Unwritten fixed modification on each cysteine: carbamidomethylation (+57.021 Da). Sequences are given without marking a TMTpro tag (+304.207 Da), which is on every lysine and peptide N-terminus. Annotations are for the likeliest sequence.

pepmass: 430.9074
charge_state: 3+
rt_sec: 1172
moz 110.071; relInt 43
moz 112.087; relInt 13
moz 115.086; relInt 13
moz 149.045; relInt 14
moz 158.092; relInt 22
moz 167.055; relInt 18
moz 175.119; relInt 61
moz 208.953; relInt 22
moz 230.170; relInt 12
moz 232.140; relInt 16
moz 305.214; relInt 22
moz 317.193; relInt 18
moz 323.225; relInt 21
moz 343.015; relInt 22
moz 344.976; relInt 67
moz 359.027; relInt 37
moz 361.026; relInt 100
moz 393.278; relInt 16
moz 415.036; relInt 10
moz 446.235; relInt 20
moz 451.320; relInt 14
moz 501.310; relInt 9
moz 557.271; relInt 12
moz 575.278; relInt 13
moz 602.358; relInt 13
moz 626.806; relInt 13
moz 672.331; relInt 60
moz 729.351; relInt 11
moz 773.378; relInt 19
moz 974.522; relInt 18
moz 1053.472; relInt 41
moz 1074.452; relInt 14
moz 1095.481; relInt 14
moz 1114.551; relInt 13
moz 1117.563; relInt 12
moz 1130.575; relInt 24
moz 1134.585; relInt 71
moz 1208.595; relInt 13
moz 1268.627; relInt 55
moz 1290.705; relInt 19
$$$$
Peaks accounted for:
| m/z | ion |
|---|---|
| 112.087 | immonium R-NH3 |
| 158.092 | y1-NH3 |
| 175.119 | y1 |
| 305.214 | cleaved tag |
| 317.193 | y3 |
| 446.235 | y4 |
| 501.310 | b2-NH3 |
| 557.271 | y5-H2O |
| 575.278 | y5 |
| 602.358 | b3-NH3 |
| 672.331 | y6 |
| 773.378 | y7 |
| 974.522 | b6 |
| 1290.705 | parent |
Assignment: GRTPEEAAR (firm, 99%)
PTMs: only the fixed ones
Molecular formula: C47[13C]7H92N16[15N]2O18
Intensity explained: 31%
Bond coverage: 6 of 8
Neutral mass: 1289.700 Da

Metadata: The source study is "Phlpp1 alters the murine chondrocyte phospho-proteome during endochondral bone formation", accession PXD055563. Source species: Mus musculus. Recorded for this sample: material: chondrocytes; extract: total protein (unenriched); fraction: 01. Digestion protease: trypsin. Acquisition instrument: Orbitrap Fusion Lumos.